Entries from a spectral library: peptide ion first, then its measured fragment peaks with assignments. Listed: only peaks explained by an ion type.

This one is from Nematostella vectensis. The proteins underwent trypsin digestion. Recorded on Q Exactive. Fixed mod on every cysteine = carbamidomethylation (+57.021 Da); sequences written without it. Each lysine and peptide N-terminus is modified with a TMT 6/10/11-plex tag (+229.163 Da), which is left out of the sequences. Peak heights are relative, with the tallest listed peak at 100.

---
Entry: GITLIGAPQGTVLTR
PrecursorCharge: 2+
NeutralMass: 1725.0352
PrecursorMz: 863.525
mzs: [101.071,158.092,175.118,226.118,230.169,259.196,283.139,287.190,372.279,400.274,473.328,501.322,596.397,614.404,727.488,784.509,855.549,871.495,999.554,1112.642,1326.778]
intensities: [6,4,31,5,100,6,5,19,13,20,5,20,4,22,16,13,20,12,20,10,7]
ion: ["immonium Q","y1-17","y1","internal GAP","tag ion","a1","internal PQG","b1","a2","b2","a3","b3","b4-18","b4","b5","b6","b7","y8","y10","y11","y13"]
Match probability: 0.99

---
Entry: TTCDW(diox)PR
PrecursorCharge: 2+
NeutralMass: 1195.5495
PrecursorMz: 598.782
mzs: [112.087,133.043,157.108,158.092,175.118,230.169,254.160,255.144,272.171,303.221,331.216,432.264,472.229,473.212,490.239,564.301,592.294,707.320,866.343,907.377,925.388]
intensities: [8,2,3,10,34,32,4,22,100,5,9,4,4,2,28,2,5,56,4,5,27]
ion: ["immonium R-17","immonium C(cam)","y1-18","y1-17","y1","tag ion","y2-18","y2-17","y2","a1","b1","b2","y3-18","y3-17","y3","a3","b3","b4","y6","b5-18","b5"]
Match probability: 0.90

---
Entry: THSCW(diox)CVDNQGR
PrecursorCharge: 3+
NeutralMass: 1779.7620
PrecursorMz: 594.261
mzs: [110.071,133.043,158.092,175.118,230.170,232.140,243.108,248.069,331.217,360.198,379.106,440.281,450.265,457.214,468.276,474.241,527.312,537.297,555.307,572.241,589.267,687.343,688.335,697.327,715.337,831.338,848.365,915.395,933.406,1048.424,1066.434,1093.434]
intensities: [11,52,10,18,21,12,6,11,26,10,9,68,6,9,100,64,26,39,38,7,58,65,44,30,48,9,73,31,26,9,9,11]
ion: ["immonium H","immonium C(cam)","y1-17","y1","tag ion","y2","internal NQ","internal SC","b1","y3","internal CW(diox)","a2","b2-18","y4-17","b2","y4","a3","b3-18","b3","y5-17","y5","a4","y6","b4-18","b4","y7-17","y7","b5-18","b5","y8-18","y8","b6"]
Match probability: 0.90

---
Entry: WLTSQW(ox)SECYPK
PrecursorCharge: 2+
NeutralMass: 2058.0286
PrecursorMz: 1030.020
mzs: [133.043,136.076,230.170,376.275,388.254,416.249,473.328,501.338,529.332,612.368,630.380,636.390,689.418,699.400,717.412,796.420,817.475,827.461,845.469,925.460,1012.495,1047.542,1134.577,1196.559,1214.563,1235.623,1245.604,1263.621,1325.599,1395.650,1423.647,1429.661,1530.706,1558.717,1586.701,1643.787]
intensities: [3,5,100,14,13,42,89,7,25,2,17,13,3,5,13,13,6,6,19,5,12,9,4,19,5,4,4,6,3,5,11,5,10,5,7,8]
ion: ["immonium C(cam)","immonium Y","tag ion","y1","a1","b1","y2","a2","b2","b3-18","b3","y3","a4","b4-18","b4","y4","a5","b5-18","b5","y5","y6","b6","b7","y7-18","y7","a8","b8-18","b8","y8-17","a9","b9","y9","y10","a10","b10","y11"]
Match probability: 0.90